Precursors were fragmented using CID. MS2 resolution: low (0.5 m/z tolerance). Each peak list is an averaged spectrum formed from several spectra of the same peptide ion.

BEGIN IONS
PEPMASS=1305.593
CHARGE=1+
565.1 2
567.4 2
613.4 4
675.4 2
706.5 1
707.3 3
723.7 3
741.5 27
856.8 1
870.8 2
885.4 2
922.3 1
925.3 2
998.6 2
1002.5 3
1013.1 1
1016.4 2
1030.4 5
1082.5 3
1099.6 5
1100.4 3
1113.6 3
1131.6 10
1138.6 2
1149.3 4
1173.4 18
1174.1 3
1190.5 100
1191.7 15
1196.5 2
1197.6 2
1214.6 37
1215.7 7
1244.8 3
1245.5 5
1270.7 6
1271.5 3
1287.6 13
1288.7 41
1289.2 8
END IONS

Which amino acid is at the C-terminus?
Arginine [R].

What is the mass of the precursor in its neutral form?
Take the m/z, subtract 1.00728, multiply what remains by 1, and you get 1304.586 Da.

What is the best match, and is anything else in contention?
- DC[+57.0215]C[+57.0215]EKPIVER, 99%

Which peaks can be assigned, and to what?
m/z 613.4: y5
m/z 741.5: y6
m/z 1113.6: b9-H2O
m/z 1131.6: b9
m/z 1190.5: y9
m/z 1191.7: y9 isotope
m/z 1287.6: p-H2O
m/z 1288.7: p-NH3

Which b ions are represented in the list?
b9.

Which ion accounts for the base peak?
The peak at m/z 1190.5 is the ion y9, which here means the last 9 residues (CCEKPIVER), charge 1+.

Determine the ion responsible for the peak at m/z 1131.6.
The ion observed at m/z 1131.6 is b9. It represents the first 9 residues (DCCEKPIVE), charge 1+.

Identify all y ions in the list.
y5, y6 and y9.